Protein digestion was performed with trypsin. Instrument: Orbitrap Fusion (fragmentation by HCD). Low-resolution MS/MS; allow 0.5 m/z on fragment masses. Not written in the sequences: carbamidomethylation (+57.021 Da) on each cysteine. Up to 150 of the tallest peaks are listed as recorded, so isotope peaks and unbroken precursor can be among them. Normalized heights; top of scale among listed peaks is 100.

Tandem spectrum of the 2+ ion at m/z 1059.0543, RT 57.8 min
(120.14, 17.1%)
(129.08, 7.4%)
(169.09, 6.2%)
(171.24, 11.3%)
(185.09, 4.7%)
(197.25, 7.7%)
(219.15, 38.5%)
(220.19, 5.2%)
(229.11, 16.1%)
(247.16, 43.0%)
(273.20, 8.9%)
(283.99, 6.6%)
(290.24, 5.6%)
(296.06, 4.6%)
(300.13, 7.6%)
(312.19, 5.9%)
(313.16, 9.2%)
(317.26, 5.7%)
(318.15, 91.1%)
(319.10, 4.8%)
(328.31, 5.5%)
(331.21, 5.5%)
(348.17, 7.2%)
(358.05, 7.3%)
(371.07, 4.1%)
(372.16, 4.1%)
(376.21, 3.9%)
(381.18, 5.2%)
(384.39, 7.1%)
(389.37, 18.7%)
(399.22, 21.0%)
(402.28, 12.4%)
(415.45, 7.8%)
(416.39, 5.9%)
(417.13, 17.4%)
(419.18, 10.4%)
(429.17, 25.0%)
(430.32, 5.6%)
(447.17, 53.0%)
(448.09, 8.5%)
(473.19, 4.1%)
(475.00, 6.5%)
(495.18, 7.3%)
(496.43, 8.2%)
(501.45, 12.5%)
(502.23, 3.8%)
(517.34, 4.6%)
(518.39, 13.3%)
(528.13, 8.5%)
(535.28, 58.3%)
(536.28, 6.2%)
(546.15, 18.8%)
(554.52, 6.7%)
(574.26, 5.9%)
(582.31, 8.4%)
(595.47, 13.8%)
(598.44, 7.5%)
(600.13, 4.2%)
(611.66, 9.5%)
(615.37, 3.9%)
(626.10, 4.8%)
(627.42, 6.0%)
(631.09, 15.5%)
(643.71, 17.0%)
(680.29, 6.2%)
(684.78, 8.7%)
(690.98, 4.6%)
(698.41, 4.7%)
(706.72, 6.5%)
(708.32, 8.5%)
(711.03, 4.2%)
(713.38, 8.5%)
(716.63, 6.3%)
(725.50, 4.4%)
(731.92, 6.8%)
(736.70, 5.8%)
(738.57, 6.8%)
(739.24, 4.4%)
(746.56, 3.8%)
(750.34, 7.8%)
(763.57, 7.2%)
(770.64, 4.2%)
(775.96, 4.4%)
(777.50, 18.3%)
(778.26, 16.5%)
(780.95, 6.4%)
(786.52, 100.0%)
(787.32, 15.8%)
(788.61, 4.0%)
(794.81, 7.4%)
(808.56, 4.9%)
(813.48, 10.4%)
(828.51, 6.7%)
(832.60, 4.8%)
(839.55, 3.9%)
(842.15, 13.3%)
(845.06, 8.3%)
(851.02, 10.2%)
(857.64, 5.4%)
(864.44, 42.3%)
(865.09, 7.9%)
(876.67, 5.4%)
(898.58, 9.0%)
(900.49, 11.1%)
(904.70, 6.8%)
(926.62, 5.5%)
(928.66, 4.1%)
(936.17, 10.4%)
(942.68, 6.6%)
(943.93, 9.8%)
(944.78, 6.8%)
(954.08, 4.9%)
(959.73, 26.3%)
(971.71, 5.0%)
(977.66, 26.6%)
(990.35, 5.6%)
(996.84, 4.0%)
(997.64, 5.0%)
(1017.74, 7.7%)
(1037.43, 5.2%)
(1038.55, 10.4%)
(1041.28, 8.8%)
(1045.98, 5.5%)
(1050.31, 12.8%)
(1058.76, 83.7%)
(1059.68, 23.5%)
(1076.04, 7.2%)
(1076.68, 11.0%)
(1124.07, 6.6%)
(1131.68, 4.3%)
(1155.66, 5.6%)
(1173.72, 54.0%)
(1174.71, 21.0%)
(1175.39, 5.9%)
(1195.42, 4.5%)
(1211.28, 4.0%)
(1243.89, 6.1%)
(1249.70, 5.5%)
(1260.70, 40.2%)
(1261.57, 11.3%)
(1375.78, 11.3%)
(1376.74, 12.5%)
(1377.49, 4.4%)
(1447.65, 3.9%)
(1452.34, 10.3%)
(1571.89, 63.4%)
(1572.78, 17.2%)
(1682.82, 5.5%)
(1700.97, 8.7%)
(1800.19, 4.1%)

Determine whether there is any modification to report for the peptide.
None.

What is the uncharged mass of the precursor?
From (m/z − 1.00728) × 2 we get 2116.094 Da.

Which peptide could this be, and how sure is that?
VFAVEPVDSPVISGGQPGPHK
Probability: 99%
Also possible: n/a

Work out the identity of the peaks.
  120.14 imm. F
  129.08 y1-H2O
  219.15 a2
  229.11 b2-H2O
  247.16 b2
  290.24 a3
  300.13 b3-H2O
  318.15 b3
  381.18 y3
  389.37 a4
  399.22 b4-H2O
  417.13 b4
  517.34 y5-H2O
  518.39 a5 or y5-NH3
  528.13 b5-H2O
  535.28 y5
  536.28 y5 13C
  546.15 b5
  615.37 a6
  631.09 y13++
  777.50 y8
  786.52 y16++
  839.55 b8-H2O
  842.15 y17-H2O++
  851.02 y17++
  857.64 b8
  864.44 y9
  900.49 y18++
  926.62 b9-H2O
  936.17 y19++
  977.66 y10
  1050.31 p-H2O++
  1076.68 y11
  1155.66 y12-H2O
  1173.72 y12
  1174.71 y12 13C
  1260.70 y13
  1261.57 y13 13C
  1375.78 y14
  1571.89 y16
  1572.78 y16 13C
  1682.82 y17-H2O
  1700.97 y17

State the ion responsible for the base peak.
Ion y16++ is the peak at m/z 786.52: the last 16 residues (PVDSPVISGGQPGPHK), charge 2+.

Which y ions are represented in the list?
y3, y5, y8, y9, y10, y11, y12, y13, y14, y16, y17, y18 and y19.

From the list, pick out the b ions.
b2, b3, b4, b5 and b8.